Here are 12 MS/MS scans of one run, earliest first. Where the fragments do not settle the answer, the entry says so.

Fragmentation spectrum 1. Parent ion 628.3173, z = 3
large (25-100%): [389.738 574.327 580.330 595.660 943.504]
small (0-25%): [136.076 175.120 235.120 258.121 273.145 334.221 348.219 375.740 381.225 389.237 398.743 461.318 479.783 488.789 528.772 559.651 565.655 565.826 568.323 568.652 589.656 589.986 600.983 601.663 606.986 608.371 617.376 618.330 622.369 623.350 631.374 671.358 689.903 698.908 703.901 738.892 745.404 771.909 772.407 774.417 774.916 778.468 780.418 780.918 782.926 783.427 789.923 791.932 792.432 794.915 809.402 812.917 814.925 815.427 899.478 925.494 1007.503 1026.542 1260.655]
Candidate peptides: {"(tmtpro)-RPHT(ph)PTPGIYM(ox)GR": "99%"}
Modified residues: a TMTpro tag on the N-terminus, phosphorylation on T4 and oxidation on M11
Calculated monoisotopic mass: 1881.9245 Da
Precursor error: +2.9 ppm
Bond coverage: 6 of 12
Fragment assignments: [(175.120, "y1"), (809.402, "y7"), (1007.503, "y9"), (461.318, "b1"), (348.219, "b3^2"), (671.358, "b9^2"), (745.404, "y7-64"), (943.504, "y9-64"), (778.468, "b4-98"), (389.738, "b4-98^2"), (488.789, "b6-98^2"), (528.772, "b6-18^2"), (565.826, "b8-98^2"), (622.369, "b9-98^2"), (703.901, "b10-98^2"), (595.660, "precursor-98^3"), (606.986, "precursor-64^3"), (136.076, "Y immonium")]

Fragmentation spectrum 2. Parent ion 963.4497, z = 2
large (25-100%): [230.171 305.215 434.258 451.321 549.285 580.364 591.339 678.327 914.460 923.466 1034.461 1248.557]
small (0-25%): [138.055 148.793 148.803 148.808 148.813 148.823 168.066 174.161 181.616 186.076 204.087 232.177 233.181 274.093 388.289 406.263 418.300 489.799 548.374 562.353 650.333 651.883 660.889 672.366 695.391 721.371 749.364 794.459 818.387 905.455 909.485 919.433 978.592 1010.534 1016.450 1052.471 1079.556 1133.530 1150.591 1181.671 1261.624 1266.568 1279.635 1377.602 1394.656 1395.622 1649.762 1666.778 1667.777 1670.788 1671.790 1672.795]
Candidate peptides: {"(tmtpro)-EDEAS(ph)TDVDEK(tmtpro)": "95%"}
Modified residues: a TMTpro tag on the N-terminus, phosphorylation on S5 and a TMTpro tag on K11
Calculated monoisotopic mass: 1924.8800 Da
Precursor error: +2.5 ppm
Bond coverage: 10 of 10
Fragment assignments: [(451.321, "y1"), (580.364, "y2"), (695.391, "y3"), (794.459, "y4"), (909.485, "y5"), (1010.534, "y6"), (1377.602, "y9"), (434.258, "b1"), (549.285, "b2"), (678.327, "b3"), (749.364, "b4"), (562.353, "y2-18"), (1079.556, "y7-98"), (1150.591, "y8-98"), (1279.635, "y9-98"), (1394.656, "y10-98"), (818.387, "b5-98"), (919.433, "b6-98"), (1034.461, "b7-98"), (1133.530, "b8-98"), (406.263, "a1"), (650.333, "a3"), (721.371, "a4"), (914.460, "precursor-98^2"), (305.215, "tag ion")]

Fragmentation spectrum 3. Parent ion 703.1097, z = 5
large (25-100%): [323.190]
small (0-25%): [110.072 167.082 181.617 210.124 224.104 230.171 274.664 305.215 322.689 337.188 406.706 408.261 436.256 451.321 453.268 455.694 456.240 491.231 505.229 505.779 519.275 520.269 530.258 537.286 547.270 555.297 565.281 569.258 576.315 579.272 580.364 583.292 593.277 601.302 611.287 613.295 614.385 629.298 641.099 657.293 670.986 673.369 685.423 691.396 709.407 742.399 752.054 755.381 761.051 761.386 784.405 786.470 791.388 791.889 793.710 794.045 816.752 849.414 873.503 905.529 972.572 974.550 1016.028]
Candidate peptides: {"(tmtpro)-MAS(ph)PPPSGPPS(ph)AAHT(ph)PFHQS(ph)PVEEK(tmtpro)": "35%", "(tmtpro)-MAS(ph)PPPS(ph)GPPSAAHT(ph)PFHQS(ph)PVEEK(tmtpro)": "35%", "(tmtpro)-MAS(ph)PPPS(ph)GPPS(ph)AAHTPFHQS(ph)PVEEK(tmtpro)": "15%"}
Fragment assignments (first sequence): [(451.321, "y1"), (580.364, "y2"), (709.407, "y3"), (905.529, "y5"), (453.268, "y5^2"), (791.388, "y10^2"), (436.256, "b1"), (691.396, "y3-18"), (974.550, "y6-98"), (742.399, "y10-98^2"), (576.315, "b3-98"), (673.369, "b4-98"), (408.261, "a1"), (110.072, "H immonium"), (305.215, "tag ion"), (791.889, "y10^2 M+1")]

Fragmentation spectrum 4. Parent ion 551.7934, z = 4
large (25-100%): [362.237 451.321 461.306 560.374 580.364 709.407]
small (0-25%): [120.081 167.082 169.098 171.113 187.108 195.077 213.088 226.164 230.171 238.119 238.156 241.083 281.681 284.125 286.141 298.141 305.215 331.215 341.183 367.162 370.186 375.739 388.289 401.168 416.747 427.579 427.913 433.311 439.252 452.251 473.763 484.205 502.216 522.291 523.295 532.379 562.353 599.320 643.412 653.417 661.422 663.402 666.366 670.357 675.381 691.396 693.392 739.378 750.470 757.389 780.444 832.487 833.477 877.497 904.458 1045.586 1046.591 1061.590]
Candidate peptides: {"(tmtpro)-GVVTNGLDVS(ph)PAEEK(tmtpro) at M+1": "90%", "(tmtpro)-GVVTN(deam)GLDVS(ph)PAEEK(tmtpro)": "10%"}
Modified residues: a TMTpro tag on the N-terminus, phosphorylation on S10 and a TMTpro tag on K15
Calculated monoisotopic mass: 2202.1430 Da
Bond coverage: 10 of 14
Fragment assignments (first sequence): [(451.321, "y1"), (226.164, "y1^2"), (580.364, "y2"), (709.407, "y3"), (780.444, "y4"), (877.497, "y5"), (439.252, "y5^2"), (362.237, "b1"), (461.306, "b2"), (560.374, "b3"), (661.422, "b4"), (832.487, "b6"), (562.353, "y2-18"), (281.681, "y2-18^2"), (691.396, "y3-18"), (473.763, "y6-98^2"), (1045.586, "y7-98"), (523.295, "y7-98^2"), (643.412, "b4-18"), (433.311, "a2"), (532.379, "a3"), (169.098, "int(PA)"), (171.113, "int(GL)"), (286.141, "int(GLD)"), (298.141, "int(PAE)"), (305.215, "tag ion"), (1046.591, "y7-98 M+1")]

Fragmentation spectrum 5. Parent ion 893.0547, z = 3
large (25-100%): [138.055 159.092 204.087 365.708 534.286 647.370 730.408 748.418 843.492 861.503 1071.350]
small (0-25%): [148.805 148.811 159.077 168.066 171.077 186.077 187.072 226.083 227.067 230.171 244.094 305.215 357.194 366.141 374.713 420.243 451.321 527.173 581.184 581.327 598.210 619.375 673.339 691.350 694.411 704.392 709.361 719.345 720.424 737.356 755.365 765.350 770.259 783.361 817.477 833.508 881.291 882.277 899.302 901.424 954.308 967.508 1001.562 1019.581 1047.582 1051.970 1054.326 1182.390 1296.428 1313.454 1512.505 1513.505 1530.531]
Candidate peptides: {"(tmtpro)-DNLTLWTSENQGDEGDAGEGEN, carrying a sodium ion in place of a proton (+21.982 Da) at an undetermined site": "90%"}
Fragment assignments: [(527.173, "y5"), (598.210, "y6"), (770.259, "y8"), (899.302, "y9"), (1071.350, "y11"), (1313.454, "y13"), (420.243, "b1"), (534.286, "b2"), (647.370, "b3"), (748.418, "b4"), (861.503, "b5"), (1047.582, "b6"), (581.184, "y6-17"), (881.291, "y9-18"), (882.277, "y9-17"), (1054.326, "y11-17"), (1182.390, "y12-17"), (1296.428, "y13-17"), (1512.505, "y15-17"), (730.408, "b4-18"), (843.492, "b5-18"), (619.375, "a3"), (720.424, "a4"), (833.508, "a5"), (1019.581, "a6"), (159.077, "int(EG-28)"), (187.072, "int(EG)"), (226.083, "int(EN-18)"), (244.094, "int(EN)"), (159.092, "W immonium"), (305.215, "tag ion"), (1513.505, "y15-17 M+1")]

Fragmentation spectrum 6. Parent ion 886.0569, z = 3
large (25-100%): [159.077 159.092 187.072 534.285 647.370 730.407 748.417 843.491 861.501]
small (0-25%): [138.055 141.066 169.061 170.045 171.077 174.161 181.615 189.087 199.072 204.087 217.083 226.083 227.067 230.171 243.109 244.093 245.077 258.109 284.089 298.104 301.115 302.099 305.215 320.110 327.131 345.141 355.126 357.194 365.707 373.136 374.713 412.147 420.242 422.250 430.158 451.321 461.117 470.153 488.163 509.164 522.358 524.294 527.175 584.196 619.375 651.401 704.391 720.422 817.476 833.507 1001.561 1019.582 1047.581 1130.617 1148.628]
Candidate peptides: {"(tmtpro)-DNLTLWTSEN(deam)QGDEGDAGEGEN": "60%", "(tmtpro)-DNLTLWTSENQ(deam)GDEGDAGEGEN": "15%"}
Fragment assignments (first sequence): [(420.242, "b1"), (534.285, "b2"), (647.370, "b3"), (748.417, "b4"), (861.501, "b5"), (1047.581, "b6"), (1148.628, "b7"), (244.093, "y2-18"), (245.077, "y2-17"), (301.115, "y3-18"), (302.099, "y3-17"), (430.158, "y4-18"), (488.163, "y5-17"), (730.407, "b4-18"), (843.491, "b5-18"), (1130.617, "b7-18"), (619.375, "a3"), (720.422, "a4"), (833.507, "a5"), (1019.582, "a6"), (159.077, "int(EG-28)"), (169.061, "int(EG-18)"), (171.077, "int(TS-18)"), (187.072, "int(EG)"), (189.087, "int(TS)"), (199.072, "int(SE-18)"), (217.083, "int(SE)"), (258.109, "int(AGE)"), (355.126, "int(EN(deam)Q-18)"), (373.136, "int(EN(deam)Q)"), (159.092, "W immonium"), (305.215, "tag ion")]

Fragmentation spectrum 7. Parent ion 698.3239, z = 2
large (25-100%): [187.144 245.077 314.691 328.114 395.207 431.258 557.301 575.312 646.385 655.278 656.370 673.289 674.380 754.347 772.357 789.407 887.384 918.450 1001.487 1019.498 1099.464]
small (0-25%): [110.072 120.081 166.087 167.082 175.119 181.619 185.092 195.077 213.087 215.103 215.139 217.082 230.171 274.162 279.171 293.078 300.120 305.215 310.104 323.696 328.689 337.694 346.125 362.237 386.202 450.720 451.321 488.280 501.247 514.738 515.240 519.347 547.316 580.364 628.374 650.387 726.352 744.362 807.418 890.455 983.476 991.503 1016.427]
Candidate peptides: {"(tmtpro)-GS(ph)GSVDETLF": "99%"}
Modified residues: a TMTpro tag on the N-terminus and phosphorylation on S2
Calculated monoisotopic mass: 1394.6291 Da
Precursor error: +2.9 ppm
Bond coverage: 7 of 9
Fragment assignments: [(166.087, "y1"), (279.171, "y2"), (362.237, "b1"), (673.289, "b4"), (772.357, "b5"), (887.384, "b6"), (1016.427, "b7"), (431.258, "b2-98"), (488.280, "b3-98"), (575.312, "b4-98"), (655.278, "b4-18"), (674.380, "b5-98"), (754.347, "b5-18"), (789.407, "b6-98"), (918.450, "b7-98"), (1019.498, "b8-98"), (1099.464, "b8-18"), (744.362, "a5"), (187.144, "int(TL-28)"), (215.103, "int(VD)"), (215.139, "int(TL)"), (217.082, "int(DE-28)"), (245.077, "int(DE)"), (328.114, "int(DET-18)"), (346.125, "int(DET)"), (120.081, "F immonium"), (305.215, "tag ion")]

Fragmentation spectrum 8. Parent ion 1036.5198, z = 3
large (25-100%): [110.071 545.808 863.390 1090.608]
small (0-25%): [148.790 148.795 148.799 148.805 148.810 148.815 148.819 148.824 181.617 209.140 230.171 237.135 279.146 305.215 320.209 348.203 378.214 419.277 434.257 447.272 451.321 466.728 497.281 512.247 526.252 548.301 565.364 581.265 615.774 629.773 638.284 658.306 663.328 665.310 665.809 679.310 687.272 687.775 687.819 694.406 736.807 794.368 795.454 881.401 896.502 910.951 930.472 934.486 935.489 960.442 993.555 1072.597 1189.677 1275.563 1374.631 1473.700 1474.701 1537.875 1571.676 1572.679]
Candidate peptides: {"(tmtpro)-ENDMSPS(ph)NNVVPIHVPPTTENK(tmtpro)": "75%", "(tmtpro)-ENDMS(ph)PSNNVVPIHVPPTTENK(tmtpro)": "20%"}
Fragment assignments (first sequence): [(451.321, "y1"), (565.364, "y2"), (694.406, "y3"), (795.454, "y4"), (896.502, "y5"), (993.555, "y6"), (497.281, "y6^2"), (1090.608, "y7"), (545.808, "y7^2"), (1189.677, "y8"), (434.257, "b1"), (548.301, "b2"), (663.328, "b3"), (794.368, "b4"), (881.401, "b5"), (1571.676, "b11"), (1072.597, "y7-18"), (863.390, "b5-18"), (960.442, "b6-18"), (1275.563, "b9-98"), (1374.631, "b10-98"), (1473.700, "b11-98"), (910.951, "b14-98^2"), (209.140, "int(HV-28)"), (237.135, "int(HV)"), (348.203, "int(PIH)"), (447.272, "int(VPIH)"), (526.252, "int(PPTTE)"), (110.071, "H immonium"), (305.215, "tag ion"), (1474.701, "b11-98 M+1"), (1572.679, "b11 M+1")]

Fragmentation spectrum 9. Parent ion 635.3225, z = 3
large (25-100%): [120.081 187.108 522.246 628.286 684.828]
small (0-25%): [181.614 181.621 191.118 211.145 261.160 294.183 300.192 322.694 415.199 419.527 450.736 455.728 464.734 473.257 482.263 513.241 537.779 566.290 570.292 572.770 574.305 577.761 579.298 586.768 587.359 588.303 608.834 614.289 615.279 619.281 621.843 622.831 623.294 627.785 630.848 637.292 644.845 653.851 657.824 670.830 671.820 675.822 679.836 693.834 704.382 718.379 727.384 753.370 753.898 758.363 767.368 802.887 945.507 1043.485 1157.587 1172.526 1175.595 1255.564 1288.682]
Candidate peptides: {"(tmtpro)-RGS(ph)GSVDETLFALPA": "98%"}
Modified residues: a TMTpro tag on the N-terminus and phosphorylation on S3
Calculated monoisotopic mass: 1902.9413 Da
Precursor error: +2.3 ppm
Bond coverage: 9 of 14
Fragment assignments: [(187.108, "y2"), (300.192, "y3"), (415.199, "b5^2"), (464.734, "b6^2"), (1043.485, "b7"), (522.246, "b7^2"), (1172.526, "b8"), (586.768, "b8^2"), (637.292, "b9^2"), (693.834, "b10^2"), (767.368, "b11^2"), (802.887, "b12^2"), (587.359, "b3-98"), (294.183, "b3-98^2"), (322.694, "b4-98^2"), (455.728, "b6-18^2"), (945.507, "b7-98"), (473.257, "b7-98^2"), (513.241, "b7-18^2"), (537.779, "b8-98^2"), (577.761, "b8-18^2"), (1175.595, "b9-98"), (1255.564, "b9-18"), (588.303, "b9-98^2"), (628.286, "b9-18^2"), (1288.682, "b10-98"), (644.845, "b10-98^2"), (684.828, "b10-18^2"), (718.379, "b11-98^2"), (758.363, "b11-18^2"), (753.898, "b12-98^2"), (211.145, "int(LP)"), (261.160, "int(LF)"), (120.081, "F immonium")]

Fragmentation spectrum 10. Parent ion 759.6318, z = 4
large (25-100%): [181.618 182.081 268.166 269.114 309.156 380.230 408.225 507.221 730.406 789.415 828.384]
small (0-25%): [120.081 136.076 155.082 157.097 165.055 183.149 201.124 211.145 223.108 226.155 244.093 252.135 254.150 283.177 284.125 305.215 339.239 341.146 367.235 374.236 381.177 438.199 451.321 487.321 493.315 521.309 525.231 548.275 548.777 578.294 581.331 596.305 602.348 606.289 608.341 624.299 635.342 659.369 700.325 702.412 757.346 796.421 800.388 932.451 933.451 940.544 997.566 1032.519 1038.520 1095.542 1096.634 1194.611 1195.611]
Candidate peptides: {"(tmtpro)-S(ph)LDGAPIGVVDQSPPGEGSVPGPGVISY": "90%"}
Modified residues: a TMTpro tag on the N-terminus and phosphorylation on S1
Calculated monoisotopic mass: 3034.4861 Da
Precursor error: +3.9 ppm
Bond coverage: 10 of 27
Fragment assignments: [(182.081, "y1"), (269.114, "y2"), (635.342, "y6"), (789.415, "y8"), (700.325, "b3"), (757.346, "b4"), (828.384, "b5"), (1038.520, "b7"), (1095.542, "b8"), (1194.611, "b9"), (487.321, "b2-98"), (602.348, "b3-98"), (659.369, "b4-98"), (730.406, "b5-98"), (940.544, "b7-98"), (997.566, "b8-98"), (1096.634, "b9-98"), (800.388, "a5"), (155.082, "int(PG)"), (157.097, "int(GV)"), (183.149, "int(PI-28)"), (201.124, "int(IS)"), (211.145, "int(PI)"), (244.093, "int(DQ)"), (252.135, "int(PPG)"), (254.150, "int(VPG)"), (268.166, "int(PIG)"), (284.125, "int(PGE)"), (309.156, "int(PGPG)"), (341.146, "int(DGAP)"), (367.235, "int(PIGV)"), (381.177, "int(PPGE)"), (408.225, "int(PGPGV)"), (438.199, "int(PPGEG)"), (521.309, "int(PGPGVI)"), (525.231, "int(PPGEGS)"), (581.331, "int(PIGVVD)"), (136.076, "Y immonium"), (305.215, "tag ion"), (1195.611, "b9 M+1")]

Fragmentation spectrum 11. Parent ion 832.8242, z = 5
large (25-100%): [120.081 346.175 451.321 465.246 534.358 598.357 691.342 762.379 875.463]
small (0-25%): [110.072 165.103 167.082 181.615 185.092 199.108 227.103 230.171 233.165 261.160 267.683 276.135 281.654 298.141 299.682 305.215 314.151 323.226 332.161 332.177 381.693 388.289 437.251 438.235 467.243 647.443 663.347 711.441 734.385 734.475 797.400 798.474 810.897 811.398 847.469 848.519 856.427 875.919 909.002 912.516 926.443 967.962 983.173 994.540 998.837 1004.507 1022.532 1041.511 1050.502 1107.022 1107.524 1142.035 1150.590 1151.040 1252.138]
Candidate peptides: {"(tmtpro)-FRC(cam)PEALFQPSFLGMESC(cam)GIHETTFNSIM(ox)K(tmtpro) at M+1": "60%"}
Fragment assignments: [(451.321, "y1"), (598.357, "y2"), (299.682, "y2^2"), (711.441, "y3"), (798.474, "y4"), (912.516, "y5"), (534.358, "y2-64"), (267.683, "y2-64^2"), (647.443, "y3-64"), (734.475, "y4-64"), (848.519, "y5-64"), (110.072, "H immonium"), (120.081, "F immonium"), (305.215, "tag ion")]

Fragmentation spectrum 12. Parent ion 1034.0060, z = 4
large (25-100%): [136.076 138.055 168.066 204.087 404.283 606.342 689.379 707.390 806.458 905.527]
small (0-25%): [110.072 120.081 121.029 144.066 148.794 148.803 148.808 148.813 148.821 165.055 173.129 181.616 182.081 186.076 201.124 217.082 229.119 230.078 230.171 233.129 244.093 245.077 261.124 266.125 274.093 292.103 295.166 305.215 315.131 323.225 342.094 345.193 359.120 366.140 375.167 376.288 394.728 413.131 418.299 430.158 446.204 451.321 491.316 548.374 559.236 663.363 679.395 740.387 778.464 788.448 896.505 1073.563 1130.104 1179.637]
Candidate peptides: {"(tmtpro)-VSDTVVEPYNATLSVHQLVENTDETYSIDNEALY": "60%"}
Fragment assignments: [(182.081, "y1"), (295.166, "y2"), (404.283, "b1"), (491.316, "b2"), (606.342, "b3"), (707.390, "b4"), (806.458, "b5"), (905.527, "b6"), (689.379, "b4-18"), (788.448, "b5-18"), (376.288, "a1"), (679.395, "a4"), (778.464, "a5"), (315.131, "int(NEA)"), (359.120, "int(DNE)"), (375.167, "int(PYN)"), (430.158, "int(DNEA)"), (446.204, "int(PYNA)"), (110.072, "H immonium"), (136.076, "Y immonium"), (305.215, "tag ion")]

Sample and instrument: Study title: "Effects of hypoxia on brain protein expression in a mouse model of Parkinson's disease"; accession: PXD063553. Sample: Mus musculus. The study tests whether chronic continuous hypoxia (11% oxygen) prevents neurodegeneration in a mouse Parkinson's disease model made by intrastriatal injection of alpha-synuclein preformed fibrils, with alpha-synuclein monomer as the control. Substantia nigra proteomes and phosphoproteomes from four groups (monomer or fibril injection, each under normoxia or hypoxia) were quantified by TMTpro multiplexing. Substantia nigra lysed in urea/SDS EPPS buffer, reduced, alkylated, SP3 cleanup, Lys-C/trypsin digestion, TMTpro labelling and pooling; Fe-NTA phosphopeptide enrichment, flow-through for total proteome with basic reversed-phase fractionation; Orbitrap Fusion Lumos/Eclipse LC-MS/MS. Experimental condition: strain: C57BL/6J; material: substantia nigra; extract: phosphopeptide enrichment (Fe-NTA); method: TMTpro multiplex, Orbitrap LC-MS/MS; mixed conditions: alpha-synuclein monomer or preformed fibril injection, normoxia (21% oxygen) or hypoxia (11% oxygen). Proteolysis was carried out with trypsin. Fragmentation technique: HCD.